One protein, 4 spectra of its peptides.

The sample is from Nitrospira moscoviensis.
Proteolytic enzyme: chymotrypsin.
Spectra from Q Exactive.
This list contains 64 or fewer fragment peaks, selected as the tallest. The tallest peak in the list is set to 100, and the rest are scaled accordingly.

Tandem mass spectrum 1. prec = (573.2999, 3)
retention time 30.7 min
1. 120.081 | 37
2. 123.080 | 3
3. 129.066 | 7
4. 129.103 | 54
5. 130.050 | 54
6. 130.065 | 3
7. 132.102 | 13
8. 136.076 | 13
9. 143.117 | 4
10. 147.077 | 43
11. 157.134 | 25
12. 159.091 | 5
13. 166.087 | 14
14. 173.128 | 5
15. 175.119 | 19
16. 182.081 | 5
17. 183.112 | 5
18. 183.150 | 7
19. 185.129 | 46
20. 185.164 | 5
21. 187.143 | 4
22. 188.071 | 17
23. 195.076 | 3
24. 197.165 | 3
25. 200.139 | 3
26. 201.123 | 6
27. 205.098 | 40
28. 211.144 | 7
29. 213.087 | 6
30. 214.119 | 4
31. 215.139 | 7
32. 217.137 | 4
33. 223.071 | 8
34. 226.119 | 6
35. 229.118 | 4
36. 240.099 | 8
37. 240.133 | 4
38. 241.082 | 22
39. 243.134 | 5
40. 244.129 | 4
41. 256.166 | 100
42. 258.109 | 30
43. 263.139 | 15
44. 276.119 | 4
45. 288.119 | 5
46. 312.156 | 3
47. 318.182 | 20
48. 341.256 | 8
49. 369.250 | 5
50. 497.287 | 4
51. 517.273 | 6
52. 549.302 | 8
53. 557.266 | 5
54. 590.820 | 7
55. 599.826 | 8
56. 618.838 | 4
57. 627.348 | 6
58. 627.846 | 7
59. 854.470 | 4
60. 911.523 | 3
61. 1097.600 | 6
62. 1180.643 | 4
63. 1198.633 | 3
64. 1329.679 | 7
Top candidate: KDGIDRLIADTMIEQ, probability 99%
Fragment annotation: 147.077 is y1 | 276.119 is y2 | 244.129 is b2 | 911.523 is b8 | 1097.600 is b10 | 549.302 is b10²⁺ | 1198.633 is b11 | 599.826 is b11²⁺ | 1329.679 is b12 | 129.066 is y1-H2O | 130.050 is y1-NH3 | 258.109 is y2-H2O | 226.119 is b2-H2O | 1180.643 is b11-H2O | 590.820 is b11-H2O²⁺ | 288.119 is internal ADT

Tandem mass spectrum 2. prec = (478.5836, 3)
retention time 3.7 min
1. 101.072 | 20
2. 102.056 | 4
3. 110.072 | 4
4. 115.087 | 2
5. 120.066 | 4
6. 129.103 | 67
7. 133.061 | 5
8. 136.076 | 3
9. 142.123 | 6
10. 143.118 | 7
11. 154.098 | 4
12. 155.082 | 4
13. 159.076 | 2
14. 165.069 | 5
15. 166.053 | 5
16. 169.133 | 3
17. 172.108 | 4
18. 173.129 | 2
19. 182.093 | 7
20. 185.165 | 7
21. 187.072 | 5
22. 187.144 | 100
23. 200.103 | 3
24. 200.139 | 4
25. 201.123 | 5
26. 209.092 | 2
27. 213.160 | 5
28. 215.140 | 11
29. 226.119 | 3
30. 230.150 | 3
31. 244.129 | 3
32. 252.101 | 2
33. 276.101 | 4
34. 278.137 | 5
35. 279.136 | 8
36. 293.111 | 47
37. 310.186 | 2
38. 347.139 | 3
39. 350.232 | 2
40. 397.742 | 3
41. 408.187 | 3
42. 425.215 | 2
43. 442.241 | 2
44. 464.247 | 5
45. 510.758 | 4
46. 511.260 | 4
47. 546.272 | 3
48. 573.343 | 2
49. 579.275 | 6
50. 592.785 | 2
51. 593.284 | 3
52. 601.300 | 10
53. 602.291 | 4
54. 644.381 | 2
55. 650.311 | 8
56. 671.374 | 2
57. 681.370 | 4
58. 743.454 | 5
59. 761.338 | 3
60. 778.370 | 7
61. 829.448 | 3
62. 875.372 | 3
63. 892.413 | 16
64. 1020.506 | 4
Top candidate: TIQAKNQADRSTT, probability 99%
Fragment annotation: 120.066 is y1 | 464.247 is y4 | 579.275 is y5 | 650.311 is y6 | 778.370 is y7 | 892.413 is y8 | 1020.506 is y9 | 510.758 is y9²⁺ | 546.272 is y10²⁺ | 215.140 is b2 | 102.056 is y1-H2O | 761.338 is y7-NH3 | 601.300 is y11-H2O²⁺ | 187.144 is a2 | 442.241 is internal QAKN | 101.072 is imm. Q | 511.260 is y9²⁺ iso1

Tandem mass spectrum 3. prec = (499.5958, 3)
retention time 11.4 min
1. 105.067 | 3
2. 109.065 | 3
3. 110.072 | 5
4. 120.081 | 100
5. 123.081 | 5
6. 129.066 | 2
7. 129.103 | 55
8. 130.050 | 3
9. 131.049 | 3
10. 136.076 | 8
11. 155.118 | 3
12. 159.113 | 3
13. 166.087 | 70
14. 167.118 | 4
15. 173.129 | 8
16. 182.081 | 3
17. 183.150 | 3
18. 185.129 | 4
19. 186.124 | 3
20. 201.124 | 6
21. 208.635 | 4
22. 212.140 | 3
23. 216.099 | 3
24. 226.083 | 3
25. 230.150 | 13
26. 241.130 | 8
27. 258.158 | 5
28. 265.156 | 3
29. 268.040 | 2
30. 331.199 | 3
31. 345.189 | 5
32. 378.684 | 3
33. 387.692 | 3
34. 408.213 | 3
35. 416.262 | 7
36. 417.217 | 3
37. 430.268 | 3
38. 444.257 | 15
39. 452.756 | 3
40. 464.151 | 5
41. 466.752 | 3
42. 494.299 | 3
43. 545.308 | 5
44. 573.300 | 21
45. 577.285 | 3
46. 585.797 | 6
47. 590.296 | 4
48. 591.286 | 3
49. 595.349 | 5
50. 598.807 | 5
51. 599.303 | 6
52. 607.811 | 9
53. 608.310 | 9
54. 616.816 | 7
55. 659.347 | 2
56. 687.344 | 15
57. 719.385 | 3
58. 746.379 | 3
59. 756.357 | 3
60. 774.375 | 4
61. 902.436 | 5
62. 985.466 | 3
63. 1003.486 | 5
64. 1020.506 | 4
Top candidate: TRSVENSQTKTVF, probability 99%
Fragment annotation: 166.087 is y1 | 265.156 is y2 | 494.299 is y4 | 595.349 is y5 | 258.158 is b2 | 345.189 is b3 | 444.257 is b4 | 573.300 is b5 | 687.344 is b6 | 774.375 is b7 | 387.692 is b7²⁺ | 902.436 is b8 | 1003.486 is b9 | 616.816 is b11²⁺ | 241.130 is b2-NH3 | 378.684 is b7-H2O²⁺ | 985.466 is b9-H2O | 607.811 is b11-H2O²⁺ | 416.262 is a4 | 545.308 is a5 | 659.347 is a6 | 746.379 is a7 | 173.129 is internal TV-CO | 201.124 is internal TV | 212.140 is internal TK-H2O | 216.099 is internal SQ | 230.150 is internal TK | 331.199 is internal TKT | 430.268 is internal TKTV | 120.081 is imm. F | 608.310 is b11-H2O²⁺ iso1

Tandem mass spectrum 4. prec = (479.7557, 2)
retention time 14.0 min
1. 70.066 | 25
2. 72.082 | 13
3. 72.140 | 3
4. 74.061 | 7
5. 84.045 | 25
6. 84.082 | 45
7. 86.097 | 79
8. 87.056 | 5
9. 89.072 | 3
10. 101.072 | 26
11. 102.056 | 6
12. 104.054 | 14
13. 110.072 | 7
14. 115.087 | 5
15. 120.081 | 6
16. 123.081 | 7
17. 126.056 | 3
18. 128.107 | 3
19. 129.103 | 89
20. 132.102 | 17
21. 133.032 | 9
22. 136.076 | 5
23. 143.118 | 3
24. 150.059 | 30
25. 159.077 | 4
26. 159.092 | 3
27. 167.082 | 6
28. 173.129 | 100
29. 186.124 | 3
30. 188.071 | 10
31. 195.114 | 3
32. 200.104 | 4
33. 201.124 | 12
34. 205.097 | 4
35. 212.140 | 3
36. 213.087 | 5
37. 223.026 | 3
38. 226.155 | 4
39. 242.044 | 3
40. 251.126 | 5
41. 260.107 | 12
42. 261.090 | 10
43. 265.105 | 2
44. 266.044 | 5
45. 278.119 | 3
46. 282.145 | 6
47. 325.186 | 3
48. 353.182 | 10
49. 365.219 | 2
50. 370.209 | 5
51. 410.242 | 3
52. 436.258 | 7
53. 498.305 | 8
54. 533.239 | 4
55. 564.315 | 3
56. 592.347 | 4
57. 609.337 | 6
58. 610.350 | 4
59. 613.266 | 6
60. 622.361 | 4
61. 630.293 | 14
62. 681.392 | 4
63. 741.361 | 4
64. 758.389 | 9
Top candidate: SIKPPSAQM, probability 99%
Fragment annotation: 150.059 is y1 | 278.119 is y2 | 533.239 is y5 | 630.293 is y6 | 758.389 is y7 | 201.124 is b2 | 681.392 is b7 | 260.107 is y2-H2O | 261.090 is y2-NH3 | 613.266 is y6-NH3 | 741.361 is y7-NH3 | 592.347 is b6-H2O | 173.129 is a2 | 159.077 is internal SA | 195.114 is internal PP | 200.104 is internal AQ | 226.155 is internal KP | 282.145 is internal PPS | 353.182 is internal PPSA | 410.242 is internal KPPS | 70.066 is imm. P | 84.045 is imm. Q-NH3 | 84.082 is imm. K-NH3 | 86.097 is imm. L/I | 101.072 is imm. Q | 104.054 is imm. M

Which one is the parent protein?
Lipoprotein (NITMOv2_0584, A0A0K2G7W4).

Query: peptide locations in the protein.
SIKPPSAQM (33-41), TIQAKNQADRSTT (150-162), TRSVENSQTKTVF (163-175), KDGIDRLIADTMIEQ (191-205).

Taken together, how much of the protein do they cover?
In residues: 50 of 212, or 24%.